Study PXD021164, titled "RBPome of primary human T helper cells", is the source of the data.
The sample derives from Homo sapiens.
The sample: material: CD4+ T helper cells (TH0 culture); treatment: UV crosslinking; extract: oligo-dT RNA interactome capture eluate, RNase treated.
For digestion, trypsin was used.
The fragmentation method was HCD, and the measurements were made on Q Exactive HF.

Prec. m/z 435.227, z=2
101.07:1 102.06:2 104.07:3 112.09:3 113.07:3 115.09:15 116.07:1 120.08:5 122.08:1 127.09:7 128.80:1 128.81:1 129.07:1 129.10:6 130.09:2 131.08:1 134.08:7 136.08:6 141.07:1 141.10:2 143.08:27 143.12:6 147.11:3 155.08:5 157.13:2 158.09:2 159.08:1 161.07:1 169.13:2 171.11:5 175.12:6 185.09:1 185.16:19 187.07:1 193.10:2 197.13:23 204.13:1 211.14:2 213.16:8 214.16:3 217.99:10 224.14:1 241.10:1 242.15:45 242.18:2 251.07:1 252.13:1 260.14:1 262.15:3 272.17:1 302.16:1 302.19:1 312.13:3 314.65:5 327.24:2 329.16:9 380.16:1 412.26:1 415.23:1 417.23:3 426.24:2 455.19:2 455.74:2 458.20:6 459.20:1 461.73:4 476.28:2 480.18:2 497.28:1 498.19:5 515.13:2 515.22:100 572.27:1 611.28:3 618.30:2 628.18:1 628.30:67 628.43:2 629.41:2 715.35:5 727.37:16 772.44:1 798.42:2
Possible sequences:
1. AAVLGEN[-17.0265]GR: favoured, 75%
Neutral mass: 868.439 Da
Labelled peaks: 515.22 y5; 628.30 y6; 242.15 b3; 143.08 b2; 185.16 int(VL-28); 727.37 y7; 115.09 a2; 329.16 y3; 213.16 int(VL); 458.20 y4; 143.12 int(AV-28); 175.12 y1; 171.11 int(AV); 498.19 y5-17; 314.65 y6^2+; 214.16 a3; 611.28 y6-17; 112.09 imm. R-17; 312.13 y3-17; 158.09 y1-17; 798.42 y8; 102.06 imm. E; 187.07 int(GE); 224.14 b3-18; 159.08 int(GE-28); 412.26 b5